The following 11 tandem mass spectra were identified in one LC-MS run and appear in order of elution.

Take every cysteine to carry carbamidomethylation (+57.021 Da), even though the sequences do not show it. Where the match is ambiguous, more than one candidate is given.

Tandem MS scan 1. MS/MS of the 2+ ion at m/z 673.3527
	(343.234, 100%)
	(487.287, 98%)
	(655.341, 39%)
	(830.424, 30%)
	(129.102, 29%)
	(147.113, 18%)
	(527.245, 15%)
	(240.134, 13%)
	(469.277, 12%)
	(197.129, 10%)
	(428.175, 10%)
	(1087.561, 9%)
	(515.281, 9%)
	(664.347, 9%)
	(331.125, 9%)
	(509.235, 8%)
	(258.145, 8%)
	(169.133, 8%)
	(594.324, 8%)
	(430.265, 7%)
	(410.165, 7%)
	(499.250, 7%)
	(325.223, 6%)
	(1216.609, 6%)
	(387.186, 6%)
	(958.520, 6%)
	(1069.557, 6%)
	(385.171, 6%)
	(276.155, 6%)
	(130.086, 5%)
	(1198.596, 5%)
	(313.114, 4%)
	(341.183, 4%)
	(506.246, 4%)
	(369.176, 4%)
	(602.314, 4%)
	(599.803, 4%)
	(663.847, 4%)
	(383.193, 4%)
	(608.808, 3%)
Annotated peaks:
147.113,y1
276.155,y2
506.246,y4
830.424,y7
958.520,y8
1087.561,y9
1216.609,y10
608.808,y10(2+)
258.145,b2
387.186,b3
515.281,b4
1069.557,b9
1198.596,b10
599.803,b10(2+)
129.102,y1-H2O
130.086,y1-NH3
240.134,b2-H2O
369.176,b3-H2O
594.324,b5-H2O
487.287,a4
663.847,prec-H2O(2+)
664.347,prec-NH3(2+)
325.223,int KPV
Peptide call: KEEKPVQTEEK picked at isotope +1 - 0.99
Order taken from the database: P5-Q7, T8-E9

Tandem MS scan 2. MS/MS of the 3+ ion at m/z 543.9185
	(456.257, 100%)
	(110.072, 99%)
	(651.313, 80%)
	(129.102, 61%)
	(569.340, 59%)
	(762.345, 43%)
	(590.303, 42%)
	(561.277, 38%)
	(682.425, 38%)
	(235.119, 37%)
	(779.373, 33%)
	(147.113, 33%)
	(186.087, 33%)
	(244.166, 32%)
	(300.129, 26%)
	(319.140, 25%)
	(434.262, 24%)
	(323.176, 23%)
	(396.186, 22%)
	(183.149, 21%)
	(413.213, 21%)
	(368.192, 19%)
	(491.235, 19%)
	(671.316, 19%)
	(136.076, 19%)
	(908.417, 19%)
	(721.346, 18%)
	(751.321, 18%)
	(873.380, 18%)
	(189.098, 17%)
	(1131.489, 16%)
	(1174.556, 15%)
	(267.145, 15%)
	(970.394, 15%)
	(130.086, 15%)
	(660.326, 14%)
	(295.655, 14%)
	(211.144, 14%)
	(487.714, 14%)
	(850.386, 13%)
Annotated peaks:
147.113,y1
434.262,y4
651.313,y6
779.373,y7
908.417,y8
590.303,b5
295.655,b5(2+)
721.346,b6
850.386,b7
129.102,y1-H2O
130.086,y1-NH3
762.345,y7-NH3
491.235,int PHQQ
751.321,int PHQQME
110.072,imm(H)
Peptide call: VPHQQMEQGCSSLK picked at isotope +1 - 0.90
Order taken from the database: V1-Q5, G9-C10, S11-L13

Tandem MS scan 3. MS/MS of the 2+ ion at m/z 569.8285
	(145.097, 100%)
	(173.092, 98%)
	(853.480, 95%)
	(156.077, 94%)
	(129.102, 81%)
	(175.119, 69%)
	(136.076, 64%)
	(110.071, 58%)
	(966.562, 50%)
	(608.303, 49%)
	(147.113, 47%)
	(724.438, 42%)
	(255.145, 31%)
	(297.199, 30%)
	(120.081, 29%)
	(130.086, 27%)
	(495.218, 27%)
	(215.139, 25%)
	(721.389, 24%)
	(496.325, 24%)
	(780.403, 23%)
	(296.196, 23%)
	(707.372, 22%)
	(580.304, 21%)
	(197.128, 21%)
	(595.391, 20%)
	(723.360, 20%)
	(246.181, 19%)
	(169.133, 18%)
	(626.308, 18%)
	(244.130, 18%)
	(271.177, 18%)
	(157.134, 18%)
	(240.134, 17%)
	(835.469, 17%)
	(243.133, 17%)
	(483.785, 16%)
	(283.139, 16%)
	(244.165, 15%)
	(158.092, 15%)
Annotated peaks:
147.113,y1
246.181,y2
496.325,y4
595.391,y5
724.438,y6
853.480,y7
966.562,y8
483.785,y8(2+)
173.092,b2
129.102,y1-H2O
130.086,y1-NH3
835.469,y7-H2O
145.097,a2
215.139,int IE-CO
243.133,int IE
495.218,int EEVH
110.071,imm(H)
Peptide call: TAIEEVHIVK - 0.99
Order taken from the database: T1-A2, H7-I8

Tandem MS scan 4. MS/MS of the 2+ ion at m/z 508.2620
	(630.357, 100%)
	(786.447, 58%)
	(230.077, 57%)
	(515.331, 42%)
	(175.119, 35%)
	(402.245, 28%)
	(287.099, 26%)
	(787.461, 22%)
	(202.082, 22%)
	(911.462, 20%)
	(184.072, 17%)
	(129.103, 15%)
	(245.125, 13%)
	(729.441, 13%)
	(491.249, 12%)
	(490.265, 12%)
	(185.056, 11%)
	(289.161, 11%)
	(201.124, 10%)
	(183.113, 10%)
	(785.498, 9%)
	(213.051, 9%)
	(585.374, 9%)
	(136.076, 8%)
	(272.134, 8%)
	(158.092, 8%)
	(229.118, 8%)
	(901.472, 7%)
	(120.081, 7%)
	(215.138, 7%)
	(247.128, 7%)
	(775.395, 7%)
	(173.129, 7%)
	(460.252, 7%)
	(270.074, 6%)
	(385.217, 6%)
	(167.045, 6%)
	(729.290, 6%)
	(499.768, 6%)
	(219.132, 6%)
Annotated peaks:
175.119,y1
289.161,y2
402.245,y3
515.331,y4
630.357,y5
786.447,y7
901.472,y8
230.077,b2
287.099,b3
158.092,y1-NH3
272.134,y2-NH3
385.217,y3-NH3
213.051,b2-NH3
270.074,b3-NH3
202.082,a2
201.124,int DI-CO
229.118,int DI
Peptide call: NDGVDIINR - 0.99
Order taken from the database: none

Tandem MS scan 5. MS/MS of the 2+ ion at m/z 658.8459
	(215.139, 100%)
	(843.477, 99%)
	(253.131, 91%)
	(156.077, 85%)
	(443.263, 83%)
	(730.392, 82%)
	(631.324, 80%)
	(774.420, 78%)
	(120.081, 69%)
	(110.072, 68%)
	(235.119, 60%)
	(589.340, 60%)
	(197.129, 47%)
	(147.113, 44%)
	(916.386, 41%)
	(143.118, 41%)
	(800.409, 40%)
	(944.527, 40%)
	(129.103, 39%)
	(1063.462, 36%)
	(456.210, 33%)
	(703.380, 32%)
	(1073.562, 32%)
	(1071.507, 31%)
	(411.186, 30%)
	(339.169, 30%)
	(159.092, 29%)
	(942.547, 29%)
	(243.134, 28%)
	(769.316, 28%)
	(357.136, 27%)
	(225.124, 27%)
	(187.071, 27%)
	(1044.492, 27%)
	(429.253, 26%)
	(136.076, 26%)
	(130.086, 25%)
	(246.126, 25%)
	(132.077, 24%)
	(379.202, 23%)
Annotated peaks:
147.113,y1
379.202,y3
589.340,y5
703.380,y6
774.420,y7
944.527,y9
1073.562,y10
243.134,b2
129.103,y1-H2O
130.086,y1-NH3
225.124,b2-H2O
411.186,b4-H2O
215.139,a2
Peptide call: ELEGIANPIMTK picked at isotope +1 - 0.90
Order taken from the database: E1-L2, G4-I5, P8-I9, M10-T11

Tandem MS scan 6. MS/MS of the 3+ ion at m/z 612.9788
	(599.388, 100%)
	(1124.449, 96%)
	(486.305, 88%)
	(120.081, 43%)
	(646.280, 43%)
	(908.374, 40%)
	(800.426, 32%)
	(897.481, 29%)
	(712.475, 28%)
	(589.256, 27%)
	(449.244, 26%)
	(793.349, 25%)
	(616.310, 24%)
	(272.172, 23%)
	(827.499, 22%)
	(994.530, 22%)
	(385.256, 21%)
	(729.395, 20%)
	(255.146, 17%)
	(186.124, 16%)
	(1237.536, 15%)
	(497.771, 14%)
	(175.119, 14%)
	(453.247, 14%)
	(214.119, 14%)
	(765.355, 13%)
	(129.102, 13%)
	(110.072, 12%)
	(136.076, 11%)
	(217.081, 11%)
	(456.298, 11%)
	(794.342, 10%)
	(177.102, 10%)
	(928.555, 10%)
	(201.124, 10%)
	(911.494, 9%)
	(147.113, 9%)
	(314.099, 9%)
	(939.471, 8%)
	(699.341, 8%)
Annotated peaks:
175.119,y1
272.172,y2
385.256,y3
486.305,y4
599.388,y5
712.475,y6
827.499,y7
928.555,y8
589.256,b5
646.280,b6
793.349,b7
908.374,b8
1124.449,b10
1237.536,b11
255.146,y2-NH3
765.355,a7
217.081,int DT
120.081,imm(F)
Peptide call: RDSTEGFDTDIITLPR picked at isotope +1 - 0.99
Order taken from the database: R1-E5

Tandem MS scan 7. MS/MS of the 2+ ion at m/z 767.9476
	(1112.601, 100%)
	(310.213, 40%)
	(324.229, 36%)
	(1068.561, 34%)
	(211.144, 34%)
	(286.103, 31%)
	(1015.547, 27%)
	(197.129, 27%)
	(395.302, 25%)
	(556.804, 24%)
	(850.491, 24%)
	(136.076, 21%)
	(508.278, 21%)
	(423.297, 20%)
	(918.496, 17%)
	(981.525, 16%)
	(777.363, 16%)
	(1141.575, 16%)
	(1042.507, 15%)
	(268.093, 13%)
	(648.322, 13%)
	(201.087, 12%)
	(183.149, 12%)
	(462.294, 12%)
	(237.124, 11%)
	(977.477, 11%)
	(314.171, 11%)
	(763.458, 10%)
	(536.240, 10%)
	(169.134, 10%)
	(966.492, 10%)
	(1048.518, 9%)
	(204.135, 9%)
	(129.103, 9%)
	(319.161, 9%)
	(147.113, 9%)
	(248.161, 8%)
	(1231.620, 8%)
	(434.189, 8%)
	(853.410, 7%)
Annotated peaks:
147.113,y1
918.496,y8
1015.547,y9
508.278,y9(2+)
1112.601,y10
556.804,y10(2+)
197.129,b2
310.213,b3
423.297,b4
129.103,y1-H2O
169.134,a2
395.302,a4
324.229,int PLL
536.240,int PPPED
Peptide call: VPLLPPPEDVAFLK - 0.90
Order taken from the database: V1-P2, P7-L13

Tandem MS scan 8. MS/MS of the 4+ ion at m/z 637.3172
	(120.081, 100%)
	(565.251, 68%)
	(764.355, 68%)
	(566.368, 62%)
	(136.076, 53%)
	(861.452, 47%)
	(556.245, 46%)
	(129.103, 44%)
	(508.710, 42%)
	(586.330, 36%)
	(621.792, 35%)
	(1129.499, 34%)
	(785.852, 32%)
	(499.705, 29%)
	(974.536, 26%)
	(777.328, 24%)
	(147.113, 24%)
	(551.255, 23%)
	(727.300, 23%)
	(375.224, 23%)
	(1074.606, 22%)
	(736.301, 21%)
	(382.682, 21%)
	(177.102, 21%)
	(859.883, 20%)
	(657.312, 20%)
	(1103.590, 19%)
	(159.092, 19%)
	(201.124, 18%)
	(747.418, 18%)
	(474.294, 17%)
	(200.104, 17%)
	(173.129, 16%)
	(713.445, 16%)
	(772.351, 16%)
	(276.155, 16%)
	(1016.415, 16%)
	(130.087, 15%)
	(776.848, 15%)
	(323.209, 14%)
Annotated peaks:
147.113,y1
276.155,y2
375.224,y3
474.294,y4
747.418,y6
861.452,y7
974.536,y8
1103.590,y9
1016.415,b10
508.710,b10(2+)
1129.499,b11
565.251,b11(2+)
621.792,b12(2+)
657.312,b13(2+)
785.852,b15(2+)
129.103,y1-H2O
130.087,y1-NH3
499.705,b10-H2O(2+)
556.245,b11-H2O(2+)
776.848,b15-H2O(2+)
173.129,int SL-CO
200.104,int AQ
201.124,int SL
Peptide call: KGDSHSEMGSLIAQELNCIVVEK picked at isotope +2 - 0.99
Order taken from the database: K1-S10, C18-I19

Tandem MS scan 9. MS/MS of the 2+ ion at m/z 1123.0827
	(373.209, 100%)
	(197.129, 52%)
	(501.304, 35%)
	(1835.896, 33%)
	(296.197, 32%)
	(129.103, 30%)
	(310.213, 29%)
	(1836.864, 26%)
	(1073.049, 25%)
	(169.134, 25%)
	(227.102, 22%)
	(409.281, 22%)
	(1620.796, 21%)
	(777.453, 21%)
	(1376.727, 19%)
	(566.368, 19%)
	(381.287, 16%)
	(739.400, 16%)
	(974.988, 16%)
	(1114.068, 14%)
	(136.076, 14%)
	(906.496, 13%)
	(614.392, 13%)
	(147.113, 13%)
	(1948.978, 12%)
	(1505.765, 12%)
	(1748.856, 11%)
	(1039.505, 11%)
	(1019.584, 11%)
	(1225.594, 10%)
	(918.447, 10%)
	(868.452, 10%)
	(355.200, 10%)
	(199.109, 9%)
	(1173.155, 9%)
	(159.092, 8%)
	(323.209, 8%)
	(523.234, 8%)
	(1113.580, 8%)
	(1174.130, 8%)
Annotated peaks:
147.113,y1
373.209,y3
501.304,y4
614.392,y5
777.453,y6
906.496,y7
1019.584,y8
1376.727,y11
1505.765,y12
1620.796,y13
1748.856,y14
1835.896,y15
918.447,y15(2+)
1948.978,y16
974.988,y16(2+)
1073.049,y18(2+)
197.129,b2
296.197,b3
409.281,b4
739.400,b7
868.452,b8
1039.505,b10
1225.594,b11
129.103,y1-H2O
355.200,y3-H2O
169.134,a2
381.287,a4
1113.580,prec-H2O(2+)
1114.068,prec-NH3(2+)
199.109,int PE-CO
227.102,int PE
310.213,int PVL
136.076,imm(Y)
159.092,imm(W)
Peptide call: VPVLSQDEGNWLEYLKPEK picked at isotope +1 - 0.99
Order taken from the database: G9-N10, P17-E18

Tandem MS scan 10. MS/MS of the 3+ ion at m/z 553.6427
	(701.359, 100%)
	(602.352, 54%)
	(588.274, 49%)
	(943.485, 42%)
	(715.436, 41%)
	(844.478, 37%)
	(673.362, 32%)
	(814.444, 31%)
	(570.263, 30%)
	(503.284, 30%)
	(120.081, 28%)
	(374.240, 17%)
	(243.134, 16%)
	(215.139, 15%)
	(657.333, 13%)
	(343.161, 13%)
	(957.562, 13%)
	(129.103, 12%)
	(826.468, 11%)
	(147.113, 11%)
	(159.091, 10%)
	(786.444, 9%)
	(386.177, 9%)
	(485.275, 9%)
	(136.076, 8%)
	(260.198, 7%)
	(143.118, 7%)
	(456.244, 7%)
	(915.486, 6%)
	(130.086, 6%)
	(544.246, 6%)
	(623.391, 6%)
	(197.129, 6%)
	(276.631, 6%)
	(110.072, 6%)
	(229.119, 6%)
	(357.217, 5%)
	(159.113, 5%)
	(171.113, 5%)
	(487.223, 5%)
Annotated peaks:
147.113,y1
260.198,y2
374.240,y3
503.284,y4
602.352,y5
715.436,y6
844.478,y7
957.562,y8
386.177,b3
487.223,b4
588.274,b5
701.359,b6
814.444,b7
943.485,b8
129.103,y1-H2O
130.086,y1-NH3
357.217,y3-NH3
485.275,y4-H2O
826.468,y7-H2O
570.263,b5-H2O
673.362,a6
786.444,a7
915.486,a8
197.129,int TL-H2O
215.139,int TL
229.119,int VE
243.134,int LE
343.161,int VEN
456.244,int IVEN
Peptide call: RNDTTLLEIVENLK picked at isotope +1 - 0.99
Order taken from the database: R1-D3

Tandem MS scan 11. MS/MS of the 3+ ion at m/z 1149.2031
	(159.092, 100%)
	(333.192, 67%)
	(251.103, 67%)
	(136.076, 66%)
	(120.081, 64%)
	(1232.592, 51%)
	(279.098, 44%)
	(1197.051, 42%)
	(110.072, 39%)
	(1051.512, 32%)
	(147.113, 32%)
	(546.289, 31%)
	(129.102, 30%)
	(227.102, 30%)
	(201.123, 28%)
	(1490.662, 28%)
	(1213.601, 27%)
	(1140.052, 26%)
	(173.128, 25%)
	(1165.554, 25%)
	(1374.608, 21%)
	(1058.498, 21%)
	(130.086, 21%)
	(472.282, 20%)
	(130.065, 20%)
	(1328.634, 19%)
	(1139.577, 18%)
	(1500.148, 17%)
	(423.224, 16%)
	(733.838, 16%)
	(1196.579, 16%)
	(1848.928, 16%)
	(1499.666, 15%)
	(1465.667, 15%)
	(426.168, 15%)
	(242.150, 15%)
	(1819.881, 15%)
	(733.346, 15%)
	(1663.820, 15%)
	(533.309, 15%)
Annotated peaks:
147.113,y1
333.192,y2
533.309,y4
1051.512,y8
1165.554,y9
1465.667,y11
733.346,y11(2+)
251.103,b2
1232.592,b11
129.102,y1-H2O
130.086,y1-NH3
173.128,int SI-CO
201.123,int SI
227.102,int PE
110.072,imm(H)
120.081,imm(F)
136.076,imm(Y)
159.092,imm(W)
Peptide call: YSNDDTRPVALPWFWEHYNPEEYSIWK picked at isotope +3 - 0.90
Order taken from the database: Y1-S2, N3-L11, P12-E16, H17-Y18, P20-Y23, S24-I25

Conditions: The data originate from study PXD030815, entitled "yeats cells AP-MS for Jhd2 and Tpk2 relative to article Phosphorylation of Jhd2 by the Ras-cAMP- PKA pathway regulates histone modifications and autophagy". Species of origin: Saccharomyces cerevisiae. The study asks how glucose availability, via the Ras-cAMP-PKA pathway, regulates histone H3K4 trimethylation through phosphorylation of the demethylase Jhd2 by the PKA subunit Tpk2. Affinity purification-mass spectrometry of tagged Jhd2 and Tpk2 from yeast was used to find interacting proteins and to map Jhd2 phosphorylation sites (S321, S340). Sample conditions: material: affinity-purified protein complexes from cell lysate; medium: YPD rich medium; time: grown to OD600 1.0; extract: anti-FLAG or IgG bead affinity purification, on-bead trypsin digest. The proteins underwent trypsin digestion. Instrument: Q Exactive HF (fragmentation by HCD).